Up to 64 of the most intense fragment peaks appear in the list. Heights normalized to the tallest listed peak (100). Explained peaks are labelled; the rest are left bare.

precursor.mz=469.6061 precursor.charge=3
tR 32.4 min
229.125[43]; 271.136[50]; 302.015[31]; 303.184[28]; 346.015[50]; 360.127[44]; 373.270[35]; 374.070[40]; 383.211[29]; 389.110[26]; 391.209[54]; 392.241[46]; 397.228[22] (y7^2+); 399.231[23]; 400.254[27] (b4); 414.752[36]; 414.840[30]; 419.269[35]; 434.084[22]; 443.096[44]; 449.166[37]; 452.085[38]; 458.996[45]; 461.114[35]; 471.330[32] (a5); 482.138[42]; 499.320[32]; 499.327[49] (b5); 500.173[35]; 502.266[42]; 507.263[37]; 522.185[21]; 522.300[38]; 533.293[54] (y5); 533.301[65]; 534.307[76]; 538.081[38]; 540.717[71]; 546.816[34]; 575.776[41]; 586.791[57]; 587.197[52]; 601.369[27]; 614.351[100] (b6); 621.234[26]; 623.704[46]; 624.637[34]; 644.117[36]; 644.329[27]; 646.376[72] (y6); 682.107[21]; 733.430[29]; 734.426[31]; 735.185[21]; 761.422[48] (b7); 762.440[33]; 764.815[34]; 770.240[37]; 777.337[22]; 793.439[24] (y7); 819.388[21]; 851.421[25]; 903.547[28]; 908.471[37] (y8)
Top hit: KTLGVDFIDVATK
Est. probability: 90%
Alternatives: none in contention
Elemental formula: C64H107N15O20 | Calculated mass: 1405.7817 Da | Explained intensity: 19% | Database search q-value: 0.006 | Observed mass: 1405.796 Da | Stretches of unproven order: K1-G4, D9-K13

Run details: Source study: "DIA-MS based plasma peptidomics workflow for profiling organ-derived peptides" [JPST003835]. The specimen is from Mus musculus. The sample: material: liver; extract: endogenous peptide extract. No digest: the peptides were measured without adding a protease. The mass spectrometer used for acquisition was timsTOF HT.